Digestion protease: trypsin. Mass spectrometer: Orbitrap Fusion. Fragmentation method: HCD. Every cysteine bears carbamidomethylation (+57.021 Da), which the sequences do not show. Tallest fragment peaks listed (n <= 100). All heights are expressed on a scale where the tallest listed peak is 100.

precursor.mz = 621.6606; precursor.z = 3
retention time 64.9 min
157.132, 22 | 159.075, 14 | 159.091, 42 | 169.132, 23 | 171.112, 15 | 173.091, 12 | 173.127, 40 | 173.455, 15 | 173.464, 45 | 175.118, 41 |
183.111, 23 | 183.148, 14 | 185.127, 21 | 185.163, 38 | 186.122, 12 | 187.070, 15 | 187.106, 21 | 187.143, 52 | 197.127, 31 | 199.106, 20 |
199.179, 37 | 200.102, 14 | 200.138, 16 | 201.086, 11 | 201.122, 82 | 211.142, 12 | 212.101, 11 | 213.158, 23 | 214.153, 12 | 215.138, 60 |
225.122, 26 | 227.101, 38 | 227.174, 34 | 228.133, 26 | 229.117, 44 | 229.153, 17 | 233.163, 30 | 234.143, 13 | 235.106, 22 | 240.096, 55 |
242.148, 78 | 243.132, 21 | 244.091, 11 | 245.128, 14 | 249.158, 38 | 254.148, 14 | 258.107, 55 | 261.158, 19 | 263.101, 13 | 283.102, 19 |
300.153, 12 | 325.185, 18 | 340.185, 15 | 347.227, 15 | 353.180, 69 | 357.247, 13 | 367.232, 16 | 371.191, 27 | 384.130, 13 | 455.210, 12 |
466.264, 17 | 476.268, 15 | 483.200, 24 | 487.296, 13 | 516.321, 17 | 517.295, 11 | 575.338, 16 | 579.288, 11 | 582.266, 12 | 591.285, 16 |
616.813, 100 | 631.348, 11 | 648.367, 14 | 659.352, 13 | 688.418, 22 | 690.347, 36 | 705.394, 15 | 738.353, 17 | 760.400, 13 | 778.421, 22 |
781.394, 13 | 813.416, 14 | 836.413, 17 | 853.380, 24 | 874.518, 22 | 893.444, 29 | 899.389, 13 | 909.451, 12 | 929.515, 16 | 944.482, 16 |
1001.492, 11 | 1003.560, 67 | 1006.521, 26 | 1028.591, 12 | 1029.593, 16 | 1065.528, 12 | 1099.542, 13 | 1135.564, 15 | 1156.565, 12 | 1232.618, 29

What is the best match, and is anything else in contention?
EQIIFPEIDFDKVNR (99%)

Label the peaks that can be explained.
y10++: 616.813
b3-H2O+: 353.180
b2-H2O+: 240.096
b2+: 258.107
y1+: 175.118
y11++: 690.347
y7+: 893.444
b10+: 1232.618
b3+: 371.191
y8+: 1006.521
y6+: 778.421
y4+: 516.321
b4-H2O+: 466.264
b14-NH3++: 836.413
y9+: 1135.564
PEI internal: 340.185
y6-H2O+: 760.400
PEID internal: 455.210
b5+: 631.348

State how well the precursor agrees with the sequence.
Calculation gives m/z 621.6597, hence an error of +1.4 ppm.